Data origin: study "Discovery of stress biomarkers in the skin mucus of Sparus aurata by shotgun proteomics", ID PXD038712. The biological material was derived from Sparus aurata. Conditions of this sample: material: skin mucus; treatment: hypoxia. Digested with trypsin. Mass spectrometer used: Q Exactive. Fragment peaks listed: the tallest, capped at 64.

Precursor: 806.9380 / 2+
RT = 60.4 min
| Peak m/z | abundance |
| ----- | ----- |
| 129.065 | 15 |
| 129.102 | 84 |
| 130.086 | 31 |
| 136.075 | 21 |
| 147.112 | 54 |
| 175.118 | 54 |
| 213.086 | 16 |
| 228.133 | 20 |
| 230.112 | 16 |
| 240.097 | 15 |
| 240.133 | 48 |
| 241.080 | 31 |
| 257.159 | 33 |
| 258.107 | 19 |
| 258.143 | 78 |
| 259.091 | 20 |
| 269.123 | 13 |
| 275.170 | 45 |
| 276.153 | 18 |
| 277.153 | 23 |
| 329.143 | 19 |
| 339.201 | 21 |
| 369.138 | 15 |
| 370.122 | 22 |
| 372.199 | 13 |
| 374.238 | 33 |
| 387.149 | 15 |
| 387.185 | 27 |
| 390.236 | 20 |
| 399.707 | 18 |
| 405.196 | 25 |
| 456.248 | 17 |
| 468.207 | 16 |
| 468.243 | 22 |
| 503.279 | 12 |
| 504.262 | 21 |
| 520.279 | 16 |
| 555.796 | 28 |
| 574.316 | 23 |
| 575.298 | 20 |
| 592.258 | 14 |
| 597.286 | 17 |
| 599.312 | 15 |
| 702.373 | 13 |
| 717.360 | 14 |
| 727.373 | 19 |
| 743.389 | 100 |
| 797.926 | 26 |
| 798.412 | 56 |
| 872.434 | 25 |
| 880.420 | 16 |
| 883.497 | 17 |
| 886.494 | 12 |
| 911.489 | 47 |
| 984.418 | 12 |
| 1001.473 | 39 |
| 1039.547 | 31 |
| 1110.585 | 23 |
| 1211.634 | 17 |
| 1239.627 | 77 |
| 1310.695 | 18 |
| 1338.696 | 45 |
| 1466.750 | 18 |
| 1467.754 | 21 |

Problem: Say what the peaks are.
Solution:
m/z 147.112: y1
m/z 275.170: y2
m/z 374.238: y3
m/z 503.279: y4
m/z 574.316: y5
m/z 702.373: y6
m/z 886.494: y8
m/z 599.312: b5
m/z 727.373: b6
m/z 798.412: b7
m/z 399.707: b7^2
m/z 911.489: b8
m/z 456.248: b8^2
m/z 1039.547: b9
m/z 520.279: b9^2
m/z 1110.585: b10
m/z 555.796: b10^2
m/z 1239.627: b11
m/z 1338.696: b12
m/z 1466.750: b13
m/z 129.102: y1-H2O
m/z 130.086: y1-NH3
m/z 257.159: y2-H2O
m/z 258.143: y2-NH3
m/z 1310.695: y12-NH3
m/z 269.123: b2-NH3
m/z 883.497: a8
m/z 1211.634: a11
m/z 797.926: parent-H2O^2
m/z 228.133: VQ internal
m/z 329.143: QAE internal
m/z 1467.754: b13 M+1

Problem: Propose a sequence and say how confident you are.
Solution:
1. EREAIQAIQAEVQK (95%)
Likely also present: QEEVKEEEQAAM(+15.99)EEPAAVEEK/3 at m/z 807.03, with b2 258.107, y2 276.153, b3 387.149, y3 405.196, y4 504.262, y5 575.298, y7 743.389, y8 872.434, y9 1001.473